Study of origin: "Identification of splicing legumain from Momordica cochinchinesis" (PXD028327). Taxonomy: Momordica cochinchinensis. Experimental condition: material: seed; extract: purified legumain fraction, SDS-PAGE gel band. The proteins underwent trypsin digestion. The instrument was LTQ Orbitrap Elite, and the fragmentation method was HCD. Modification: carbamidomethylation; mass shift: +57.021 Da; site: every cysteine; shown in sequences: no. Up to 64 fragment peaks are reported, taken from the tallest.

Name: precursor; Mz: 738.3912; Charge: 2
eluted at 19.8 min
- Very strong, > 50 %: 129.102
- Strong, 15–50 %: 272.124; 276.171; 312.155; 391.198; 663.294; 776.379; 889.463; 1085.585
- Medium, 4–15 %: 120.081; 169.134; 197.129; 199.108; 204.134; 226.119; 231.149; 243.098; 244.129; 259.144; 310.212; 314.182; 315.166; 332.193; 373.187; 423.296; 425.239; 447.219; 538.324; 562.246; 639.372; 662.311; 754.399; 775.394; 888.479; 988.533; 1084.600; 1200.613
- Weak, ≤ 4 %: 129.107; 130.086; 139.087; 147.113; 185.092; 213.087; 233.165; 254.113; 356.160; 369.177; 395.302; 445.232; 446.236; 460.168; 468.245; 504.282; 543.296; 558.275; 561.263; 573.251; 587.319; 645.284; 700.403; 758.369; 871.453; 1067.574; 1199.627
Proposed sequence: FKDPVLLTDN[+0.9840]QGK, probability 98%
Modifications: deamidation on N10; Chemical formula: C66H106N16O22; Calculated mass: 1474.7668 Da; Intensity explained: 81%; Observed mass: 1474.768 Da; Order not shown by the fragments: F1-K2
Peak assignments: {"y(1) +K": 147.11, "y(2) +G": 204.13, "y(3) +Q": 332.19, "y(4) +N[+0.9840]": 447.22, "y(5) +D": 562.25, "y(6) +T": 663.29, "y(7) +L": 776.38, "y(8) +L": 889.46, "y(8)++": 445.23, "y(9) +V": 988.53, "y(10) +P": 1085.59, "y(10)++": 543.30, "y(11) +D": 1200.61, "b(2) +FK": 276.17, "b(3) +D": 391.20, "b(5) +PV": 587.32, "b(6) +L": 700.40, "y(1)-H2O": 129.10, "y(1)-NH3": 130.09, "y(3)-H2O": 314.18, "y(3)-NH3": 315.17, "y(6)-H2O": 645.28, "y(7)-H2O": 758.37, "y(8)-H2O": 871.45, "y(10)-H2O": 1067.57, "b(2)-NH3": 259.14, "b(3)-H2O": 373.19, "int(PV-CO)": 169.13, "int(DP-CO)": 185.09, "int(PV)": 197.13, "int(DP)": 213.09, "int(KD)": 244.13, "int(PVL)": 310.21, "int(DPV)": 312.16, "int(PVLL)": 423.30, "int(DPVL)": 425.24, "int(TDN[+0.9840]Q)": 460.17, "int(PVLLTD)": 639.37, "F immonium": 120.08}